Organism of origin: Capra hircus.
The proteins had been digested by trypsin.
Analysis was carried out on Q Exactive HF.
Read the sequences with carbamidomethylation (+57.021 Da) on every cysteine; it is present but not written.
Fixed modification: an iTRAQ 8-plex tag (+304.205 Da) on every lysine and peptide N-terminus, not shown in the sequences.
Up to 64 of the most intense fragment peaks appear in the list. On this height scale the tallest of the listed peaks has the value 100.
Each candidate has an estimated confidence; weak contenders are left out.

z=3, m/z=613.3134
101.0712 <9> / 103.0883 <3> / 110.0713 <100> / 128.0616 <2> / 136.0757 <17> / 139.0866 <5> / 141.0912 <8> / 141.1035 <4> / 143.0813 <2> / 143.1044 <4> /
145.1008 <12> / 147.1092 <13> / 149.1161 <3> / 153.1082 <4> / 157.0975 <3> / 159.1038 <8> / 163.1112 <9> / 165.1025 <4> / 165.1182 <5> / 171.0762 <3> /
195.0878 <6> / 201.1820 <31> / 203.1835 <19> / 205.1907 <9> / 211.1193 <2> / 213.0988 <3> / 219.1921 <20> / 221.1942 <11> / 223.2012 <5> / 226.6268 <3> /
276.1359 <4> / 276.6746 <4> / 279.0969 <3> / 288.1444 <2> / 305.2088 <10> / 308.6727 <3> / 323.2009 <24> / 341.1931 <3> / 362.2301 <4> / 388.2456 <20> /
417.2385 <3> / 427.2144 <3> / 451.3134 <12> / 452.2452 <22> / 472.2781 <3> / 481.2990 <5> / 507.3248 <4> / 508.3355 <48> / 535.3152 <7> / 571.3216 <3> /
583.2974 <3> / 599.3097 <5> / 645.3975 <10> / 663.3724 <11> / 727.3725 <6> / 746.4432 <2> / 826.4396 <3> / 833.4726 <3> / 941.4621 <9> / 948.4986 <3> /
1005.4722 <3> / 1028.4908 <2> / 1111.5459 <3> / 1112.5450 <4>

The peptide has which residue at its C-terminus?
K, that is, lysine.

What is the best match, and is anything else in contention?
M(ox)FQYDSTHGK, secure

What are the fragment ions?
101.0712: imm Q
110.0713: imm H
136.0757: imm Y
195.0878: internal HG
279.0969: internal YD
305.2088: tag ion
323.2009: y3²⁺
417.2385: y5²⁺
451.3134: y1
452.2452: b1
508.3355: y2
535.3152: b2-CH4SO
571.3216: a2
599.3097: b2
645.3975: y3
663.3724: b3-CH4SO
727.3725: b3
746.4432: y4
826.4396: b4-CH4SO
833.4726: y5
941.4621: b5-CH4SO
948.4986: y6
1005.4722: b5
1028.4908: b6-CH4SO
1111.5459: y7
1112.5450: y7 iso1